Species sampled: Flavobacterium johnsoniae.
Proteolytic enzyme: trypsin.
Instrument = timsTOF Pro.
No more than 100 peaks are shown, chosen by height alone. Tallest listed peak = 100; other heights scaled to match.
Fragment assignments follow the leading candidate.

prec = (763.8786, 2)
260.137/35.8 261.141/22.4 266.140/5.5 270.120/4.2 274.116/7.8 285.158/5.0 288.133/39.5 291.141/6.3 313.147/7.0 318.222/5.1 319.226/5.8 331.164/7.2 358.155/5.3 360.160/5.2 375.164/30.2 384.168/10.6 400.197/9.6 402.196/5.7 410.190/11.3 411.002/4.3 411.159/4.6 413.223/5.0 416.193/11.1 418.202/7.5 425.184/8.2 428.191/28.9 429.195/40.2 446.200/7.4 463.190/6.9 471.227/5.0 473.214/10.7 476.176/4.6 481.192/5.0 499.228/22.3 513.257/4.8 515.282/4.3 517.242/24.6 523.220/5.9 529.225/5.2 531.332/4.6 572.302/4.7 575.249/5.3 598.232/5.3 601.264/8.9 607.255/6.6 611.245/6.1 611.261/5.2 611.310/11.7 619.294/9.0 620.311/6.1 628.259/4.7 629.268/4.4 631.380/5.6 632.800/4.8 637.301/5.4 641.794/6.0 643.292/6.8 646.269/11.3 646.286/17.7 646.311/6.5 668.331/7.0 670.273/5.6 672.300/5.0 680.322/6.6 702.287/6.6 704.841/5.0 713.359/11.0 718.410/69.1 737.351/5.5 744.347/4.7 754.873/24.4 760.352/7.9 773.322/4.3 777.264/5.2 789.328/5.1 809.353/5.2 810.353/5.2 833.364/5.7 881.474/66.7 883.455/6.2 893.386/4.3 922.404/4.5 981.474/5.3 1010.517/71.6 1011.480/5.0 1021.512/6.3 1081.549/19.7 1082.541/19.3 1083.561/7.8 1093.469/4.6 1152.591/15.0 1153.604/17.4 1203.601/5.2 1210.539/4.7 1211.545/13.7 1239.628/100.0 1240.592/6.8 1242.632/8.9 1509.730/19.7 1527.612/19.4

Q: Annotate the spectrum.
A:
- 631.380: y6
- 718.410: y7
- 881.474: y8
- 1010.517: y9
- 1081.549: y10
- 1152.591: y11
- 1239.628: y12
- 620.311: y12 2+
- 713.359: y13 2+
- 288.133: b2
- 375.164: b3
- 446.200: b4
- 517.242: b5
- 646.286: b6
- 809.353: b7
- 1210.539: b11
- 611.310: y12-H2O 2+
- 704.841: y13-NH3 2+
- 270.120: b2-H2O
- 428.191: b4-H2O
- 499.228: b5-H2O
- 1093.469: b10-H2O
- 260.137: a2
- 754.873: precursor-H2O 2+
- 274.116: internal WS
- 285.158: internal NVA
- 402.196: internal STNV
- 416.193: internal WSAA
- 481.192: internal EYST
- 810.353: b7 iso1
- 1153.604: y11 iso1

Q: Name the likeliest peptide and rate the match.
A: TWSAAEYSTNVAVK, secure

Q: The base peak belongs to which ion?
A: What appears at m/z 1239.628 is y12, namely the last 12 residues (SAAEYSTNVAVK), charge 1+.